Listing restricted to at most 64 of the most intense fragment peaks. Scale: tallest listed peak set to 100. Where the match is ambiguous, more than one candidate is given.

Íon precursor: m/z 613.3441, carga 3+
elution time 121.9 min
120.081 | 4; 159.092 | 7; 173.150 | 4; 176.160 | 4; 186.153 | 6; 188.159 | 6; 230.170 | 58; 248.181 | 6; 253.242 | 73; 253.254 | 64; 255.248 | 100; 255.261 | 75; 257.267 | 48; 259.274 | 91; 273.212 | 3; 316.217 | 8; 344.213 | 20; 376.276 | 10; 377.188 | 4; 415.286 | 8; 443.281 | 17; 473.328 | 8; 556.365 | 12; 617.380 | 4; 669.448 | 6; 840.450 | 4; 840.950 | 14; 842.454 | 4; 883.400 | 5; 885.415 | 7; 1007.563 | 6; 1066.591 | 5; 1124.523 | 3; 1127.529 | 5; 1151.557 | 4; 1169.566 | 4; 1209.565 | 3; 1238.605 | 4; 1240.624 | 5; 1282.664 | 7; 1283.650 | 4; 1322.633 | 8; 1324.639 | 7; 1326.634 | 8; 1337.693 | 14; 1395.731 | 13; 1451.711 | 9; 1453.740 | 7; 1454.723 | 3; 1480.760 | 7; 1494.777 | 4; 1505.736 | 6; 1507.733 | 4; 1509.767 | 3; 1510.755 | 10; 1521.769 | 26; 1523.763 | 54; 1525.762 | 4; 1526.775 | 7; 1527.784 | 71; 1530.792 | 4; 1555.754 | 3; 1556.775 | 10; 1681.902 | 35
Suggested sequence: [+229.1629]-NVIIEQSWGSPK[+229.1629] and a sodium ion in place of a proton (+21.982 Da), position not fixed by the fragments - 40%; else something else - 60%
Peak annotations: 159.092 imm(W), 230.170 intact tag, 316.217 a_1+, 344.213 b_1+, 376.276 y_1+, 415.286 a_2+, 443.281 b_2+, 473.328 y_2+, 556.365 b_3+, 617.380 y_4+, 669.448 b_4+, 1151.557 y_8-H2O+, 1169.566 y_8+, 1282.664 y_9+, 1395.731 y_10+

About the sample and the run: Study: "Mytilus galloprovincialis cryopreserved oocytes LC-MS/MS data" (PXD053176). Sample organism: Mytilus galloprovincialis. Sample details: material: oocytes; multiplexed conditions: seawater control, DMSO 1.5 M, ethylene glycol 1.5 M, each cryoprotectant with flash freezing or monitored slow freezing; fraction: 6. The enzyme used for digestion was trypsin. The measurements were made on LTQ Orbitrap Elite.